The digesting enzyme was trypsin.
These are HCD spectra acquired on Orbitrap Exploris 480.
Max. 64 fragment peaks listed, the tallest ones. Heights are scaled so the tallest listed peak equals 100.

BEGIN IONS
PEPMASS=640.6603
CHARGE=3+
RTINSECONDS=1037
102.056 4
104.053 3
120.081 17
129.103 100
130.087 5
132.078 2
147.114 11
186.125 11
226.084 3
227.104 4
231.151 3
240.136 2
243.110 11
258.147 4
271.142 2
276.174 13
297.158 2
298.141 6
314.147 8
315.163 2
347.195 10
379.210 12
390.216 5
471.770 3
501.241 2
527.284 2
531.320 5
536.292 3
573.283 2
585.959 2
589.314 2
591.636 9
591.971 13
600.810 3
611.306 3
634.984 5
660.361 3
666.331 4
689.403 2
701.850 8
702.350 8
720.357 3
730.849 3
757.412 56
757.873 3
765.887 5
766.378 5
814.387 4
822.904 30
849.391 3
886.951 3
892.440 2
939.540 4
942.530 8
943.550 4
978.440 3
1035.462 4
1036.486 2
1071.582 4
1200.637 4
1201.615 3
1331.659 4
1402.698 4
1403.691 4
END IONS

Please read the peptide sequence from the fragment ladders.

The neutral mass calculated from the precursor m/z 640.6603 and charge 3+ is 1918.959 Da.

We read the y series from the C-terminus, starting from water plus a proton (19.018):
y1 147.114: +128.096 = K
y3 347.195: +200.081 = tentatively A + E, or C + P, order unknown
y5 531.320: +184.125 = tentatively A + L/I, order unknown
y6 660.361: +129.041 = E
y7 757.412: +97.051 = P
y9 942.530: +185.118 = tentatively G + K, order unknown
y10 1071.582: +129.052 = E
y12 1331.659: +260.077 = tentatively E + M, order unknown
y13 1402.698: +71.039 = A
Final y -> MH+: 517.27 = a stretch that the mass alone does not identify

From the N-terminus, the b series, with one proton (1.007) as its origin:
b2 276.174: +275.167 = tentatively F + K, order unknown
b3 390.216: +114.042 = N
b5 589.314: +199.098 = tentatively A + Q, order unknown
b6 720.357: +131.043 = M
b7 849.391: +129.034 = E
b8 978.440: +129.049 = E
b9 1035.462: +57.022 = G

Given the precursor mass, the b ion at 390.216 and the y ion at 1402.698 break bonds that are 128.06 apart: Q
Given the precursor mass, the b ion at 1035.462 and the y ion at 757.412 break bonds that are 128.10 apart: K

So far the sequence reads <gap 275.167>NQAMEEGKPE<gap 184.125><gap 200.081>K, with masses in place of the unread parts.

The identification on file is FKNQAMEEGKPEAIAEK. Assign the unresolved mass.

275.167: FK, 275.163 by calculation
184.125: AI, 184.121 by calculation
200.081: AE, 200.080 by calculation
Calculated mass 1918.946 Da; observed 1918.959 Da.

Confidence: high, 99%
Ion assignments:
129.10: y1-H2O+
757.41: y7+
822.90: b15++
120.08: imm F
276.17: b2+
591.97: y16+++ isotope
379.21: y7++
243.11: internal NQ
147.11: y1+
186.13: internal GK
347.20: y3+
591.64: y16+++
314.15: internal NQA
942.53: y9+
702.35: b6-H2O+
701.85: y13++
298.14: internal PEA
765.89: y14++
130.09: y1-NH3+
531.32: y5+
390.22: b3+
634.98: precursor-NH3+++
1071.58: y10+
1331.66: y12+
666.33: y12++
1035.46: b9+
1403.69: y13+ isotope
1402.70: y13+
258.15: y2-H2O+
102.06: imm E
227.10: internal PE
849.39: b7+
471.77: y9++
104.05: imm M
660.36: y6+
611.31: internal PEAIAE
978.44: b8+
536.29: y10++
886.95: y16++
720.36: b6+
600.81: y11++
730.85: b13++
527.28: y10-H2O++
589.31: b5+
573.28: b10-H2O++